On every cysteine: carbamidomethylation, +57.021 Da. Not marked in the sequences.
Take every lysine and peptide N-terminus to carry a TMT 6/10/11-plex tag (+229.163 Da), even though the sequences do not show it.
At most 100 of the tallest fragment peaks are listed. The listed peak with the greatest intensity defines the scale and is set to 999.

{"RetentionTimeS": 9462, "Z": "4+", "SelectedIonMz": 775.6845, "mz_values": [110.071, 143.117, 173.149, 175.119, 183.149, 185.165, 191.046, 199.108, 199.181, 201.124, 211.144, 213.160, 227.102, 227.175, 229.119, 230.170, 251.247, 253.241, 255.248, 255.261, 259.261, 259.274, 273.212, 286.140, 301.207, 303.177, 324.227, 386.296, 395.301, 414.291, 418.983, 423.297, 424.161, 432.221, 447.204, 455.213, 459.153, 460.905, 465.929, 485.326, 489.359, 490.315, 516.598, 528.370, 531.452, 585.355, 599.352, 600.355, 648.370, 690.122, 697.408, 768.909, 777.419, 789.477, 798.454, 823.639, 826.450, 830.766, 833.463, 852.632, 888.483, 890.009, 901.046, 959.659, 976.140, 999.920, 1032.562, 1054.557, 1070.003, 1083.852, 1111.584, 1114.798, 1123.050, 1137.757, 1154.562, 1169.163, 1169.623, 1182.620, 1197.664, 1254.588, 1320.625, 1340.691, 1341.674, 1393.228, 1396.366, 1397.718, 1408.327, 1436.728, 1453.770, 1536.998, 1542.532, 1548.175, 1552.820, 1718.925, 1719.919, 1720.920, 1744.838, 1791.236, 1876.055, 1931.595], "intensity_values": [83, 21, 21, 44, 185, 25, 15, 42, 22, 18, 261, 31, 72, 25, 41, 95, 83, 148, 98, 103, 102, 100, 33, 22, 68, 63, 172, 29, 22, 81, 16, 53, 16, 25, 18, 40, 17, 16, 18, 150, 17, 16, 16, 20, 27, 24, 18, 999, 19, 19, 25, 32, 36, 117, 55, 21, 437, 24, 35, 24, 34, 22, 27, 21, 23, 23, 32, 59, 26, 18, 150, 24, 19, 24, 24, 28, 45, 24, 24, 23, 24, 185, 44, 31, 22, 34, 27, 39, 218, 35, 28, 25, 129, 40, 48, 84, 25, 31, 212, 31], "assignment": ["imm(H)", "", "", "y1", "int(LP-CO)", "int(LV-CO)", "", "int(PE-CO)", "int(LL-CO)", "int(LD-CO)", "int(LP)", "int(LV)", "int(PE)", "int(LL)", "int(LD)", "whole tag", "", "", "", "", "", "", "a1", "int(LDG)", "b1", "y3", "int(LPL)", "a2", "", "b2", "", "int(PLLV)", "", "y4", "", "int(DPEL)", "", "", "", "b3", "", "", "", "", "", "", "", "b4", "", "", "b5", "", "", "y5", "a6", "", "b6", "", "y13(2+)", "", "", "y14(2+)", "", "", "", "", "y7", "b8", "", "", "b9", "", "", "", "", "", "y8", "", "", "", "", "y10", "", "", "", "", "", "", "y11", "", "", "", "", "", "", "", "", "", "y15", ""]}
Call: ALADPELDGLPLLVLGNHQDKEGAR
Probability correct: 99%
Modifications: only the fixed ones; Formula: C131[13C]8H229N35[15N]2O42; Precursor mass error: -1.3 ppm; Bond coverage: 19 of 24; Organism: Mytilus galloprovincialis; Observed mass: 3098.709 Da; Order not shown by the fragments: L7-D8, L13-V14, G16-N17, Q19-D20, G23-A24

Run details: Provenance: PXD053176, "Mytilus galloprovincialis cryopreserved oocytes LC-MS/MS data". The sample material stems from Mytilus galloprovincialis. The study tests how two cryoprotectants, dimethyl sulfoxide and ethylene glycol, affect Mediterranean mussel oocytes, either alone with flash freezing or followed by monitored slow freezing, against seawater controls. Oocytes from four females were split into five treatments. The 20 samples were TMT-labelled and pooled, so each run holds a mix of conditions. Sample details: material: oocytes; multiplexed conditions: seawater control, DMSO 1.5 M, ethylene glycol 1.5 M, each cryoprotectant with flash freezing or monitored slow freezing; fraction: 5. The digesting enzyme was trypsin. Instrument: LTQ Orbitrap Elite.